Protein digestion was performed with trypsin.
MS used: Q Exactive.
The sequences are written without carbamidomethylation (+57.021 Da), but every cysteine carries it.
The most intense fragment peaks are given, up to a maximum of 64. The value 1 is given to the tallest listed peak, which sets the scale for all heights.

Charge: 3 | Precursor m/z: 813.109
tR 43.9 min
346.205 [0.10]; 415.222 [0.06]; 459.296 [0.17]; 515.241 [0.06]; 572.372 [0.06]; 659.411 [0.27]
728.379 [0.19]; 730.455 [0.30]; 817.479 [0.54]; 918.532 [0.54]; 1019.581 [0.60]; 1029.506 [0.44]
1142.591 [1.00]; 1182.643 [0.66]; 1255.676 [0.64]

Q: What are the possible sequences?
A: SDLVNGKWELIYTTSASILQAK
Confidence in the match: 0.99

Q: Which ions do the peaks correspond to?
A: 1142.591: b10+, 1182.643: y11+, 1255.676: b11+, 1019.581: y10+, 918.532: y9+, 817.479: y8+, 1029.506: b9+, 730.455: y7+, 659.411: y6+, 459.296: y4+, 415.222: b4+

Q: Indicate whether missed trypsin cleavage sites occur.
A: 1, located after K7.

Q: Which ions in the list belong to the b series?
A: b4, b9, b10 and b11.

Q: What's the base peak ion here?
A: m/z: 1142.591 | Ion: b10+ | Description: the first 10 residues (SDLVNGKWEL), charge 1+